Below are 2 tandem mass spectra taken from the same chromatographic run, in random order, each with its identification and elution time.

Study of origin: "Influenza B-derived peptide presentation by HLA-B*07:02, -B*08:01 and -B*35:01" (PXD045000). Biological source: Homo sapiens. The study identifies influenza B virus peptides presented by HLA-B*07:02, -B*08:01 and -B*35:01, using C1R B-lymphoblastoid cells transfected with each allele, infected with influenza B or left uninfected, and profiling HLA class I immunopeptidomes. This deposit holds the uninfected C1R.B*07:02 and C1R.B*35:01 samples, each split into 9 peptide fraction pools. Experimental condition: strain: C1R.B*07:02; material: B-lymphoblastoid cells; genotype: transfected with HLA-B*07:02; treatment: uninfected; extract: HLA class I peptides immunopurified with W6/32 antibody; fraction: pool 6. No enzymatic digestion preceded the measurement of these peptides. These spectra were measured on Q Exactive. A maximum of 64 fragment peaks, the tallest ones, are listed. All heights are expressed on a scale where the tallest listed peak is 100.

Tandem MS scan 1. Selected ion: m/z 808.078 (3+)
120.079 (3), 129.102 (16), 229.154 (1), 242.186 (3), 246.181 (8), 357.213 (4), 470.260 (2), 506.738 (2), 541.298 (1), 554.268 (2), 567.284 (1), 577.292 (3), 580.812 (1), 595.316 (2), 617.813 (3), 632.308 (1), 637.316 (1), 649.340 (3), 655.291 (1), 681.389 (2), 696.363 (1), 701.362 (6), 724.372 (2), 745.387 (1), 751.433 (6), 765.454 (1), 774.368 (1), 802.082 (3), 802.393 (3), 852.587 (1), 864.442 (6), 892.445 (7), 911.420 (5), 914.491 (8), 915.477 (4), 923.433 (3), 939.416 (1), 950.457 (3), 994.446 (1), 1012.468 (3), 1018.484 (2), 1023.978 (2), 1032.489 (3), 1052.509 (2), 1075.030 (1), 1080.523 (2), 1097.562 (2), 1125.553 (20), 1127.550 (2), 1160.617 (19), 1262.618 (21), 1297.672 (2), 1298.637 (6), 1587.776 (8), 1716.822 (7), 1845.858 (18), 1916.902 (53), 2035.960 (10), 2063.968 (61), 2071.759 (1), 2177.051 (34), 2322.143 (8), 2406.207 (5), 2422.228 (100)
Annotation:
mz,ion
246.18,y2+
1160.62,y10+
580.81,y10++
1297.67,y11+
649.34,y11++
567.28,b5+
911.42,b8+
1012.47,b9+
506.74,b9++
1125.55,b10+
1262.62,b11+
1587.78,b14+
1716.82,b15+
1845.86,b16+
923.43,b16++
1916.90,b17+
2063.97,b18+
1032.49,b18++
2177.05,b19+
229.15,y2-NH3+
1023.98,b18-NH3++
1080.52,b19-NH3++
1097.56,a10+
2035.96,a18+
802.08,p-H2O+++
2422.23,p+
242.19,int. LK
655.29,int. PLDEEA
120.08,F immonium
Best match: RPSPETQDTIHPLDEEAFLKV - almost certain
Elution time: 50.0 minutes

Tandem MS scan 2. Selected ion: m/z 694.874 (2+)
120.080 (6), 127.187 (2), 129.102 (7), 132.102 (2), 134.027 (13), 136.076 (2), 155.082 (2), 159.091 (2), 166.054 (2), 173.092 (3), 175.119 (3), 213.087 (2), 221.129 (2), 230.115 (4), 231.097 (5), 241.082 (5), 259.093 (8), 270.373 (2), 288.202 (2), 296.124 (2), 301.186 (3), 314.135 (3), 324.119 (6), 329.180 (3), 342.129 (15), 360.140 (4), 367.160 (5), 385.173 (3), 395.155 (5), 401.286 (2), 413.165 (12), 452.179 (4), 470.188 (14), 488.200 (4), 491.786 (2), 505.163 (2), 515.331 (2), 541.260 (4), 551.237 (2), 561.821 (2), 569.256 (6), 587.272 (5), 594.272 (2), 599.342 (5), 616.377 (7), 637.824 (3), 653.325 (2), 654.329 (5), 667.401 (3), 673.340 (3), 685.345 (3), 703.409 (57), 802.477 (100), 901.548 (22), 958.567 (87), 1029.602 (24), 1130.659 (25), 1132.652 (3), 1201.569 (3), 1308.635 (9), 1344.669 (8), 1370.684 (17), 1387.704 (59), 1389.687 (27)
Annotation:
mz,ion
175.12,y1+
288.20,y2+
401.29,y3+
515.33,y4+
616.38,y5+
703.41,y6+
802.48,y7+
901.55,y8+
958.57,y9+
1029.60,y10+
1130.66,y11+
259.09,b2+
360.14,b3+
488.20,b5+
587.27,b6+
241.08,b2-H2O+
342.13,b3-H2O+
413.17,b4-H2O+
470.19,b5-H2O+
569.26,b6-H2O+
231.10,a2+
155.08,int. TA-H2O
173.09,int. TA
230.12,int. TAG
329.18,int. TNL
Best match: EETAGVVSTNLIR - almost certain
Elution time: 43.4 minutes